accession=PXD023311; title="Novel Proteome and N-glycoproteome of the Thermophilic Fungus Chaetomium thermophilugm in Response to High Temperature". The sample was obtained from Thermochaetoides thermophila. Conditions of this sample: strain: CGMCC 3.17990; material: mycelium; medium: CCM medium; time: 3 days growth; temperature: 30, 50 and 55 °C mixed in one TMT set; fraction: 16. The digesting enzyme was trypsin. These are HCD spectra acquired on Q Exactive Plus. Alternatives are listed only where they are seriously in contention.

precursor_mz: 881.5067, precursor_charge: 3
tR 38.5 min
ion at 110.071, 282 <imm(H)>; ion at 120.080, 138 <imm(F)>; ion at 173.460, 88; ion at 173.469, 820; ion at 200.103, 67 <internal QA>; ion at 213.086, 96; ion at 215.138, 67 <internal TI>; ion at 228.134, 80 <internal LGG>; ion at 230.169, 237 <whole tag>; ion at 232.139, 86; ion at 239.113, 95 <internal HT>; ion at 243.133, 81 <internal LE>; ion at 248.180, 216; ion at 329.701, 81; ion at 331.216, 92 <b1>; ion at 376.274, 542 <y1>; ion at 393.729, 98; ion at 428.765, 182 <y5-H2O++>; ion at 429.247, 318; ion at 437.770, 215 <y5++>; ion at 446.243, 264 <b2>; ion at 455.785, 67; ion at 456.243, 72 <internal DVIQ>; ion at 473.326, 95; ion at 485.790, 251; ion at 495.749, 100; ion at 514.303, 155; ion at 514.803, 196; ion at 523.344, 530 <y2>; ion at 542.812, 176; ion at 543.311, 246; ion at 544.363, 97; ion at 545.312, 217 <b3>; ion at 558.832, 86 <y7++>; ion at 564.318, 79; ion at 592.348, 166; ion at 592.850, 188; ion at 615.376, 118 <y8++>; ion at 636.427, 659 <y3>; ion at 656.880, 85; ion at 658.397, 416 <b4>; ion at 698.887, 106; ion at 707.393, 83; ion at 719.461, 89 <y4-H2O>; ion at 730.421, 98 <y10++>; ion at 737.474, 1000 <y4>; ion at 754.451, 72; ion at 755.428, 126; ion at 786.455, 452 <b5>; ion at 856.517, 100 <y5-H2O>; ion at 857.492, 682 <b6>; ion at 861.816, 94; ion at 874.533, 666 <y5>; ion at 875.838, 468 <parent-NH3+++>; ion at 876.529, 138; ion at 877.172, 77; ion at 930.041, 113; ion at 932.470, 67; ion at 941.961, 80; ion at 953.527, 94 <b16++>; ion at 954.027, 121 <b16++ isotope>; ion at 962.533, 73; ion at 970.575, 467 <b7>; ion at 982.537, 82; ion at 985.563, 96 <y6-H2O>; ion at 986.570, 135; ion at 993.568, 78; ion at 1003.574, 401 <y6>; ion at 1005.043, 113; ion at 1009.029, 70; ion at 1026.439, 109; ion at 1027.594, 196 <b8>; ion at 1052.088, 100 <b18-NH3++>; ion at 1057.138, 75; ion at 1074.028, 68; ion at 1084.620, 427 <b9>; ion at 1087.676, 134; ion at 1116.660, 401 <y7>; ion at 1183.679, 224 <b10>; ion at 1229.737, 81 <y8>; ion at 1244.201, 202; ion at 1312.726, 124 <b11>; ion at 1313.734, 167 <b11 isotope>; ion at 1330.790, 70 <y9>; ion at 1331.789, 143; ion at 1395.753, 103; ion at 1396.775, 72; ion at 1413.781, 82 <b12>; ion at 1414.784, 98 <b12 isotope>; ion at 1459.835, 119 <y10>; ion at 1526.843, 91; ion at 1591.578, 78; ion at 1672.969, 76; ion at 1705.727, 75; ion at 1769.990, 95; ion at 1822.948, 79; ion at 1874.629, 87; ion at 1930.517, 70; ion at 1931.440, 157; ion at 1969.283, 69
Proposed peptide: [TMT6plex]-TDVIQALGGVETILEHTLFK[TMT6plex]
Assignment confidence: confident
Molecular formula: C115[13C]8H202N26[15N]2O35
Monoisotopic mass: 2641.5096 Da
Matched intensity: 62%
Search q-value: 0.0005
Protein match: Putative pre-mRNA splicing factor (CTHT_0071250, G0SFL3)
Protein's organism: Chaetomium thermophilum
Order not fixed by the main ion series: none